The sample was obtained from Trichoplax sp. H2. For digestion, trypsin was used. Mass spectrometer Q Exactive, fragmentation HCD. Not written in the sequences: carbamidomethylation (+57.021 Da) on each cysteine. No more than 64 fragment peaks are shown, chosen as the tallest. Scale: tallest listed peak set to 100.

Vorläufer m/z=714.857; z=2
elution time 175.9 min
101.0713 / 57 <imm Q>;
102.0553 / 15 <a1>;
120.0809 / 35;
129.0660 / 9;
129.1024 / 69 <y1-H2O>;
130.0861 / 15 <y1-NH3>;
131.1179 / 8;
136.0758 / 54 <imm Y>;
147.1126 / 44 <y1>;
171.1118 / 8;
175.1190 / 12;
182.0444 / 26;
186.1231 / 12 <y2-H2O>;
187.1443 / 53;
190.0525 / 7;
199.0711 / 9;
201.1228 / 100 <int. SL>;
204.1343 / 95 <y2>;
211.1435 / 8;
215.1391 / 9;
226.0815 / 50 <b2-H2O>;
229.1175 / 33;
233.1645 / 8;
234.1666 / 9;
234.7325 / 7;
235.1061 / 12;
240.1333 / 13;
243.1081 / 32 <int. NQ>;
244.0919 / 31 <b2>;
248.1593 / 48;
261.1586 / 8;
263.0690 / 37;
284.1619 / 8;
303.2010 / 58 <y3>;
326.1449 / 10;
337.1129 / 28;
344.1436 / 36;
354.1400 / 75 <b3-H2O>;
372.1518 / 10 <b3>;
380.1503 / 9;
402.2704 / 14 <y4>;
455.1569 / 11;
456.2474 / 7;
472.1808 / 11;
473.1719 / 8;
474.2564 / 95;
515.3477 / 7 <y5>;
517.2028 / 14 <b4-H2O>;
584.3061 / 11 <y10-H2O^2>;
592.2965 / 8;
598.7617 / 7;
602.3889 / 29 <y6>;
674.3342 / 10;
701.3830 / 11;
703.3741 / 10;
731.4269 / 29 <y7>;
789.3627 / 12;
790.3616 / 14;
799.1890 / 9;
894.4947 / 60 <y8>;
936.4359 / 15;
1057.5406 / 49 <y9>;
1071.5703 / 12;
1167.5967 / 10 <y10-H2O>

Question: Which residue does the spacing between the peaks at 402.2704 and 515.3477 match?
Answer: The residue mass of leucine or isoleucine (L/I) is 113.0841, which matches the gap of 113.0773.

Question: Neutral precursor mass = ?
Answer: The calculation (m/z − 1.00728) × 2 returns 1427.699 Da.

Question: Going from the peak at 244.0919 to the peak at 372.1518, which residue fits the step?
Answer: It works out to 128.0599, which fits glutamine (Q) (residue mass 128.0586).

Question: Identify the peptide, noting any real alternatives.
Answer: ENQYYESLVVGK
Match confidence: 0.99

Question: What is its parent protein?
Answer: Clathrin heavy chain (TRIADDRAFT_51044, B3SAN9, Trichoplax adhaerens), residues 898 to 909.

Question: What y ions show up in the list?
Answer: y1, y2, y3, y4, y5, y6, y7, y8 and y9.

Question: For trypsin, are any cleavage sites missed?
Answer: There are none.